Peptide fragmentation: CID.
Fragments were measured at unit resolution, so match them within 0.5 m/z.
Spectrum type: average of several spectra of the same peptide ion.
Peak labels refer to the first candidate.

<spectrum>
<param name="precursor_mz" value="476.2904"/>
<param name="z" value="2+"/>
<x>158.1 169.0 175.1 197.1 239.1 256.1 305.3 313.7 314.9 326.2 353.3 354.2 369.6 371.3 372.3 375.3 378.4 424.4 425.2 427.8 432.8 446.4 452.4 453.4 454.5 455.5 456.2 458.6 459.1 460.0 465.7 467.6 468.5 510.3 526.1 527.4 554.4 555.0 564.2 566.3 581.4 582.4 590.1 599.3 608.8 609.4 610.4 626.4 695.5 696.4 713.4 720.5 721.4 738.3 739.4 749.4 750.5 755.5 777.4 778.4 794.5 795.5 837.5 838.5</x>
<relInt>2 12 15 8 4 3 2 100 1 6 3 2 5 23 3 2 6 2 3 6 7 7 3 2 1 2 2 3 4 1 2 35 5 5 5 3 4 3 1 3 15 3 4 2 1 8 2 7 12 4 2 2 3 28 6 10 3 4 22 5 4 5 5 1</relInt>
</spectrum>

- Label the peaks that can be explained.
  - 169.0: a2
- 175.1: y1
- 197.1: b2
- 313.7: y5 2+
- 326.2: b3
- 353.3: y3-H2O
- 371.3: y3
- 372.3: y3 isotope
- 425.2: b4
- 427.8: y7 2+
- 467.6: parent-H2O 2+
- 510.3: y4-NH3
- 527.4: y4
- 581.4: b5
- 582.4: b5 isotope
- 609.4: y5-NH3
- 610.4: y5-NH3 isotope
- 626.4: y5
- 749.4: a7
- 755.5: y6
- 777.4: b7
- 778.4: b7 isotope
- 837.5: y7-NH3
- 838.5: y7-NH3 isotope

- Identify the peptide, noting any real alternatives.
  - PVEVRPVR - confident

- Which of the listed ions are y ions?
  y1, y3, y4, y5, y6 and y7.

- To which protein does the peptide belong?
  Small ribosomal subunit protein uS7 (rpsG, P02359), residues 88 to 95.

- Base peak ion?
  For m/z 313.7, the assignment is y5 2+: the last 5 residues (VRPVR), charge 2+.

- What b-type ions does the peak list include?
  b2, b3, b4, b5 and b7.